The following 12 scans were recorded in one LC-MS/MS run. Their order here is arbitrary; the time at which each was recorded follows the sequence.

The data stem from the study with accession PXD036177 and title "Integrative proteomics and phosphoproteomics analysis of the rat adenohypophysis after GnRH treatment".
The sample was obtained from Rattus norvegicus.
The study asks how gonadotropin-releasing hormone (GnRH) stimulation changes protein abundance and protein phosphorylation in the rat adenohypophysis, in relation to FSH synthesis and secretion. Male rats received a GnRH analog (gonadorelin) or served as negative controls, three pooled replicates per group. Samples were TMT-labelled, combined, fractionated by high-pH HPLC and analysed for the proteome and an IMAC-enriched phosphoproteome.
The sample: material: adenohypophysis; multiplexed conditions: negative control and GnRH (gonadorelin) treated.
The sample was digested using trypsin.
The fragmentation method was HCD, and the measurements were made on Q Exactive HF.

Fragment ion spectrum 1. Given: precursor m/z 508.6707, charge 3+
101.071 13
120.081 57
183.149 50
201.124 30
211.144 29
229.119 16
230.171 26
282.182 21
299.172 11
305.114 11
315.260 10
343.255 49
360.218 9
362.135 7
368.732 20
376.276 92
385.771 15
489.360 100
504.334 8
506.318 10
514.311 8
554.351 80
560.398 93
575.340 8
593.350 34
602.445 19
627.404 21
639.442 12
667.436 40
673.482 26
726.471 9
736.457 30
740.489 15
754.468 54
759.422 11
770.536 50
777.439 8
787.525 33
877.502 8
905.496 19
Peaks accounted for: 183.149 = int. PL-CO; 201.124 = int. LS; 211.144 = int. PL; 230.171 = intact tag; 282.182 = int. PLA; 315.260 = a1; 343.255 = b1; 376.276 = y1; 385.771 = y5^2; 489.360 = y2; 554.351 = b3; 560.398 = y3; 639.442 = a4; 667.436 = b4; 673.482 = y4; 726.471 = a5; 736.457 = b5-H2O; 754.468 = b5; 770.536 = y5
Leading candidate: (tmt)-LPNLSPLAIK(tmt) (confidence 0.99)
tR = 48.9 min

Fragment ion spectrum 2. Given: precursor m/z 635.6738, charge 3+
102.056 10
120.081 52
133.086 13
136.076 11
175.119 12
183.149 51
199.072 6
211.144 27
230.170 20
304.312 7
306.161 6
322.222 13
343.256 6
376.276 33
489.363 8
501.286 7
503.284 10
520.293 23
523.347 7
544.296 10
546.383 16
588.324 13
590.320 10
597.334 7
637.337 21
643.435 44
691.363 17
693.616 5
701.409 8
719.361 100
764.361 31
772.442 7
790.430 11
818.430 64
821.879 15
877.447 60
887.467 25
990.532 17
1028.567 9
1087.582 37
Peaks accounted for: 102.056 = imm(E); 175.119 = y1; 183.149 = int. PI-CO; 211.144 = int. PI; 230.170 = intact tag; 306.161 = y2; 343.256 = b1; 503.284 = b2; 520.293 = y4; 544.296 = y9^2; 590.320 = b3; 691.363 = a4; 719.361 = b4; 764.361 = y6; 790.430 = a5; 818.430 = b5; 877.447 = y7; 990.532 = y8; 1028.567 = b7; 1087.582 = y9
Leading candidate: (tmt)-LC(cam)SEVPILEDTLMR (confidence 0.99)
tR = 50.9 min

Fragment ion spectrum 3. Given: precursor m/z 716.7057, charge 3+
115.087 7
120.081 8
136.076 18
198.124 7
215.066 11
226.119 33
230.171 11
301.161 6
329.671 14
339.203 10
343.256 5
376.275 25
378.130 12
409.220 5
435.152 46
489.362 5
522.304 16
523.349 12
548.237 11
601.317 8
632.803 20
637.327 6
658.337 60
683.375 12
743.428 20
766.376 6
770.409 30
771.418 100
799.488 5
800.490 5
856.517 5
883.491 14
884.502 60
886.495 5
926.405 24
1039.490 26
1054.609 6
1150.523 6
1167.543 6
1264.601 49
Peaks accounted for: 120.081 = imm(F); 198.124 = int. PQ-CO; 226.119 = int. PQ; 230.171 = intact tag; 339.203 = int. IPQ; 409.220 = y3; 522.304 = y4; 601.317 = b3; 632.803 = y10^2; 637.327 = y5; 658.337 = b4; 743.428 = a5; 766.376 = y6; 771.418 = b5; 884.502 = b6; 926.405 = y7; 1039.490 = y8; 1150.523 = y9-NH3; 1167.543 = y9; 1264.601 = y10
Leading candidate: (tmt)-DQQGIIPQLC(cam)EDLFSR (confidence 0.99)
tR = 50.1 min

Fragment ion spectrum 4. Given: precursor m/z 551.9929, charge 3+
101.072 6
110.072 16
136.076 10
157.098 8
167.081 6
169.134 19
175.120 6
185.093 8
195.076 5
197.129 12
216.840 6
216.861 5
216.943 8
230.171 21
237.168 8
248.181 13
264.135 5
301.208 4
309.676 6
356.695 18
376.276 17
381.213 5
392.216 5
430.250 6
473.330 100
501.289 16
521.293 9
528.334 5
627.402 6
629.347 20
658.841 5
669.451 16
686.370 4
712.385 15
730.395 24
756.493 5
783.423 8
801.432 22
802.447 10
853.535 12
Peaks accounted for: 101.072 = imm(Q); 157.098 = int. PS-CO; 167.081 = int. PS-H2O; 169.134 = int. PV-CO; 185.093 = int. PS; 197.129 = int. PV; 230.171 = intact tag; 237.168 = y2^2; 376.276 = y1; 381.213 = int. PSPV; 430.250 = b2; 473.330 = y2; 501.289 = b3; 629.347 = b4; 669.451 = y4; 712.385 = b5-H2O; 730.395 = b5; 783.423 = b6-H2O; 801.432 = b6; 853.535 = y6
Leading candidate: (tmt)-EAAQTAPSPVPK(tmt) (confidence 0.99)
tR = 25.3 min

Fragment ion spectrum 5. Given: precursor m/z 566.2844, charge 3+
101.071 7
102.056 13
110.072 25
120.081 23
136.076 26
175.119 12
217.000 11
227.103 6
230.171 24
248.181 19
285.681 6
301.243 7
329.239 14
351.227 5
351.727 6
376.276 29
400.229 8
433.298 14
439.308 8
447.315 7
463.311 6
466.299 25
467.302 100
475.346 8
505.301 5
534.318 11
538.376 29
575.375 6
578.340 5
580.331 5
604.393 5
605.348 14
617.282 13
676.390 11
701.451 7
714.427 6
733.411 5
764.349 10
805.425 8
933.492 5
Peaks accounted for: 101.071 = imm(Q); 102.056 = imm(E); 120.081 = imm(F); 175.119 = y1; 230.171 = intact tag; 301.243 = a1; 329.239 = b1; 400.229 = y3; 605.348 = b3; 617.282 = y5; 676.390 = b4; 764.349 = y6; 805.425 = b5; 933.492 = b6
Leading candidate: (tmt)-VFEAEQFGC(cam)PQR (confidence 0.99)
tR = 37.9 min

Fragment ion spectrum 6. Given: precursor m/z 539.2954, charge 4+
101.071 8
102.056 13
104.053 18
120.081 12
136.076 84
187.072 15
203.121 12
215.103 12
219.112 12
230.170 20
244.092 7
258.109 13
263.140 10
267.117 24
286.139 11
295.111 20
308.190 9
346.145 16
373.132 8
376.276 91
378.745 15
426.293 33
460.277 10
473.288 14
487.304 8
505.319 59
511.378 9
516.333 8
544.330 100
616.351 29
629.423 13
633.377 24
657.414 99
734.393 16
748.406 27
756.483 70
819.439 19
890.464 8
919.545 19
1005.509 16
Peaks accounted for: 101.071 = imm(Q); 102.056 = imm(E); 104.053 = imm(M); 136.076 = imm(Y); 187.072 = int. DA; 215.103 = int. VD; 230.170 = intact tag; 244.092 = int. DQ; 258.109 = int. QE; 263.140 = int. VY; 267.117 = int. YM-CO; 286.139 = int. VDA; 295.111 = int. YM; 308.190 = y3-H2O^2; 346.145 = int. MVD; 376.276 = y1; 473.288 = b3; 487.304 = y2-H2O; 505.319 = y2; 516.333 = a4; 544.330 = b4; 616.351 = y3-NH3; 629.423 = a5; 633.377 = y3; 657.414 = b5; 748.406 = y4; 756.483 = b6; 819.439 = y5; 919.545 = b7; 1005.509 = y7
Leading candidate: (tmt)-GVSAIVYMVDAADQEK(tmt) (confidence 0.99)
tR = 51.0 min

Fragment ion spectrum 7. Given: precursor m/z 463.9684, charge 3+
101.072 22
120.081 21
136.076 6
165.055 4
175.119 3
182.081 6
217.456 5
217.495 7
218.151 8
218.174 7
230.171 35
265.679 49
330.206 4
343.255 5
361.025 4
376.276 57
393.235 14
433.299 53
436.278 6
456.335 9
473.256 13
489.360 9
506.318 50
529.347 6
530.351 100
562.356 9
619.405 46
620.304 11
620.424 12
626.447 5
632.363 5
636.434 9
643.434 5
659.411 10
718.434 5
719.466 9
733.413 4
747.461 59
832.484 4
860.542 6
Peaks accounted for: 101.072 = imm(Q); 136.076 = imm(Y); 230.171 = intact tag; 265.679 = y3^2; 376.276 = y1; 393.235 = b1; 433.299 = y2; 506.318 = b2; 530.351 = y3; 619.405 = b3; 643.434 = y4; 719.466 = a4; 747.461 = b4; 860.542 = b5
Leading candidate: (tmt)-YLLQLPGK(tmt) (confidence 0.99)
tR = 47.3 min

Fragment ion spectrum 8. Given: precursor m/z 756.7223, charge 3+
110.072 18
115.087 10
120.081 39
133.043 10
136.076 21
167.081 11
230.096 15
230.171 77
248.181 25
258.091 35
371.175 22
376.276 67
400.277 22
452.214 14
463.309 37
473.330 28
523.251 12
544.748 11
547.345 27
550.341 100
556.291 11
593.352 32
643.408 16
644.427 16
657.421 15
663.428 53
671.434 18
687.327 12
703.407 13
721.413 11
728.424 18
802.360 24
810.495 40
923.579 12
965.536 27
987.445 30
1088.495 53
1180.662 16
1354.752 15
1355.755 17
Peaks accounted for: 120.081 = imm(F); 133.043 = imm(C(cam)); 136.076 = imm(Y); 230.096 = int. PC(cam)-CO; 230.171 = intact tag; 258.091 = int. PC(cam); 371.175 = int. PC(cam)L; 376.276 = y1; 463.309 = y2; 550.341 = y3; 663.428 = y4; 802.360 = b4; 810.495 = y5; 923.579 = y6; 987.445 = b6; 1088.495 = b7; 1180.662 = y8
Leading candidate: (tmt)-YYMDGQTPC(cam)LFISSK(tmt) (confidence 0.99)
tR = 47.8 min

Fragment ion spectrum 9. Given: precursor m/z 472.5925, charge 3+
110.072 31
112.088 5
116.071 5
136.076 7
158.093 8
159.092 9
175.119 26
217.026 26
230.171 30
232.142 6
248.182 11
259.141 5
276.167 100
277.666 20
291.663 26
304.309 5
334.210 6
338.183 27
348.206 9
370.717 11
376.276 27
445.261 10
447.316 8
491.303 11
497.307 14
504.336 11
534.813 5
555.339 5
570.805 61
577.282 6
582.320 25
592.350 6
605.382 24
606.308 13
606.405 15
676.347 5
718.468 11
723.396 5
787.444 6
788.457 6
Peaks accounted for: 112.088 = imm(R-NH3); 158.093 = y1-NH3; 159.092 = imm(W); 175.119 = y1; 230.171 = intact tag; 259.141 = y2-NH3; 276.167 = y2; 370.717 = b4^2; 497.307 = b2-NH3; 570.805 = b7^2; 676.347 = y5; 723.396 = b4-NH3
Leading candidate: (tmt)-RQPEVWDTR (confidence 0.99)
tR = 19.6 min

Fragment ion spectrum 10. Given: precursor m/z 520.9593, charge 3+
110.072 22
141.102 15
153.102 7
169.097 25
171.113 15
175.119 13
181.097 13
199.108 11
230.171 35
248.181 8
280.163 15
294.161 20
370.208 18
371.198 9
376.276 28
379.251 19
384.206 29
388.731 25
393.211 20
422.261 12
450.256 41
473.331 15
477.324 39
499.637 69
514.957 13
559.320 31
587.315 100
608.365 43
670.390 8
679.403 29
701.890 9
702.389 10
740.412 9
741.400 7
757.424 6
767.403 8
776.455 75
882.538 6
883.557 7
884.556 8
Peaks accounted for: 110.072 = imm(H); 141.102 = int. PA-CO; 169.097 = int. PA; 171.113 = int. PT-CO; 181.097 = int. PT-H2O; 199.108 = int. PT; 230.171 = intact tag; 294.161 = b3^2; 376.276 = y1; 384.206 = b5-H2O^2; 388.731 = y5^2; 393.211 = b5^2; 422.261 = a2; 450.256 = b2; 477.324 = y2; 514.957 = precursor-H2O^3; 559.320 = a3; 587.315 = b3; 608.365 = y3; 679.403 = y4; 767.403 = b5-H2O; 776.455 = y5
Leading candidate: (tmt)-GYHPTPAMTK(tmt) (confidence 0.99)
tR = 21.6 min

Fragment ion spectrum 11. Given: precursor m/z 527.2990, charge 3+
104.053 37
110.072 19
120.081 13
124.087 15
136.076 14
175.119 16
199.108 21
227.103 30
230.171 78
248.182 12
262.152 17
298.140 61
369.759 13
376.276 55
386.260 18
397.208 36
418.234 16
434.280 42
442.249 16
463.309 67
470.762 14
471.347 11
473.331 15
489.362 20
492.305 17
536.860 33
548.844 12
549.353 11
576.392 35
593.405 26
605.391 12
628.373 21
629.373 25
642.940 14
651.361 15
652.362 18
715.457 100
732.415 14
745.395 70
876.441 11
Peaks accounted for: 104.053 = imm(M); 230.171 = intact tag; 376.276 = y1; 463.309 = y2; 576.392 = y3; 745.395 = b5; 876.441 = b6
Leading candidate: (tmt)-ELTGDMQLSK(tmt) (confidence 0.99)
tR = 37.4 min

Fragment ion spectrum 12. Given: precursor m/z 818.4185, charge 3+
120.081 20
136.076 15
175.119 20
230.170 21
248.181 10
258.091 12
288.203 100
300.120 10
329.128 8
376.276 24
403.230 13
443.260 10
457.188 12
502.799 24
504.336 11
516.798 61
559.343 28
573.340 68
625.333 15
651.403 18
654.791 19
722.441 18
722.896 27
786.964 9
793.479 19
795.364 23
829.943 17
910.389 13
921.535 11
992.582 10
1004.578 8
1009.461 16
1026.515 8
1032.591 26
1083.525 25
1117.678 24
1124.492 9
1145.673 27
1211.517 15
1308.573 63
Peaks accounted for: 120.081 = imm(F); 136.076 = imm(Y); 175.119 = y1; 230.170 = intact tag; 288.203 = y2; 300.120 = int. PSD; 403.230 = y3; 443.260 = b6^2; 516.798 = b7^2; 573.340 = b8^2; 654.791 = y11^2; 722.896 = b11^2; 795.364 = y6; 829.943 = b13^2; 910.389 = y7; 1009.461 = y8; 1032.591 = b7; 1083.525 = b17^2; 1117.678 = a8; 1124.492 = y9; 1145.673 = b8; 1211.517 = y10; 1308.573 = y11
Leading candidate: (tmt)-GRPITMFIPSDVDNYDDIR (confidence 0.99)
tR = 46.5 min